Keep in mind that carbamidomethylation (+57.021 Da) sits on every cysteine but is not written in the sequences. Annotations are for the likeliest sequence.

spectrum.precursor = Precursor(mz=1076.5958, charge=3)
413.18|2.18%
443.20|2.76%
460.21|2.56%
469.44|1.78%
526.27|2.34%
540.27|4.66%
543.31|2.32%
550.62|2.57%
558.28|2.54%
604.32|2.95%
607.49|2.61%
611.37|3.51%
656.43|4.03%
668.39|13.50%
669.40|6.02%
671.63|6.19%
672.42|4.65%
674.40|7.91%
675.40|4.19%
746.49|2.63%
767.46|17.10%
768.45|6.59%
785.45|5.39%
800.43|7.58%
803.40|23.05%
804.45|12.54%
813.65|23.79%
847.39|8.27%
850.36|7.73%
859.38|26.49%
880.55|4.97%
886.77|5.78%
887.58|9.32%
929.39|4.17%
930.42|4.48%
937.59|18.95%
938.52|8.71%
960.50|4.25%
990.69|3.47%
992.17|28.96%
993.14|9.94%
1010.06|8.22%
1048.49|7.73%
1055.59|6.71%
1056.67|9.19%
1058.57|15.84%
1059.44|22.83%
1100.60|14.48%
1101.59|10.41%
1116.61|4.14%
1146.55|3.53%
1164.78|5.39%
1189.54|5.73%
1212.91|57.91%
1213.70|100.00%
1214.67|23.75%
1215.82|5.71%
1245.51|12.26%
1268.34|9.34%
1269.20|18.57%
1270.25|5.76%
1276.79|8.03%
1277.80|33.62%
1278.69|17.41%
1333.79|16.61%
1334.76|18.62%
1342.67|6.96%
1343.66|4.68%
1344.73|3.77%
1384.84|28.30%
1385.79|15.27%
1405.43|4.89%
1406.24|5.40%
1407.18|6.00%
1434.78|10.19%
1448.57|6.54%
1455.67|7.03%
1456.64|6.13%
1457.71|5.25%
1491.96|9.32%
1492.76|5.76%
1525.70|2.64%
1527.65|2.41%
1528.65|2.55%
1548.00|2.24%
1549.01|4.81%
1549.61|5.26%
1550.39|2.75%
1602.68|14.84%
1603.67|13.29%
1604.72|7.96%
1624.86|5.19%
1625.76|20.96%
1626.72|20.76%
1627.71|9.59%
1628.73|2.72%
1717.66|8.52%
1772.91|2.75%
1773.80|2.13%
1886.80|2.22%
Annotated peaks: 443.20 -> b4-NH3 | 460.21 -> b4 | 469.44 -> y9(2+) | 540.27 -> y4 | 543.31 -> b5-H2O | 607.49 -> y11(2+) | 611.37 -> y5 | 656.43 -> b6-H2O | 668.39 -> y6 | 669.40 -> y6+i | 674.40 -> b6 | 675.40 -> b6+i | 767.46 -> y7 | 768.45 -> y7+i | 785.45 -> b7-H2O | 803.40 -> b7 | 804.45 -> b7+i | 813.65 -> y15(2+) | 850.36 -> b15(2+) | 880.55 -> y8 | 937.59 -> y9 | 938.52 -> y9+i | 992.17 -> y18(2+) | 1056.67 -> y19(2+) | 1100.60 -> y10 | 1101.59 -> y10+i | 1116.61 -> b10 | 1164.78 -> y21(2+) | 1212.91 -> y22(2+) | 1213.70 -> y11 | 1214.67 -> y11+i | 1245.51 -> b11 | 1277.80 -> y23(2+) | 1384.84 -> y25(2+) | 1455.67 -> b13 | 1456.64 -> b13+i | 1491.96 -> y27(2+) | 1602.68 -> b14 | 1603.67 -> b14+i | 1625.76 -> y15 | 1626.72 -> y15+i | 1772.91 -> y16 | 1773.80 -> y16+i
Peptide: K[+4.0251]LDVTIEPSEEPLFPADELYGIVGANLK[+4.0251]R[+6.0201]
Confidence in the match: 99%
Close rivals: nothing close
Formula: C140[13C]6H225[2H]8N35O46
Precursor error: -0.5 ppm
Matched intensity: 60%
Backbone bonds with an ion: 18 of 28
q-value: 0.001
Source protein: Methylcrotonoyl-CoA carboxylase beta chain, mitochondrial (MCCC2, Q9HCC0)
Location: 299-327
Precursor neutral mass: 3226.766 Da
Residues whose order the peaks leave open: K1-L2, D3-V4, T5-I6, S9-E10, P12-L13, A16-E18, N26-R29

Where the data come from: organism=Homo sapiens. Recorded for this sample: strain: 293T; material: cell lysate; extract: streptavidin affinity purification. Proteolysis was carried out with trypsin. Source instrument: LTQ Orbitrap Velos. Fragments were measured at unit resolution, so match them within 0.5 m/z.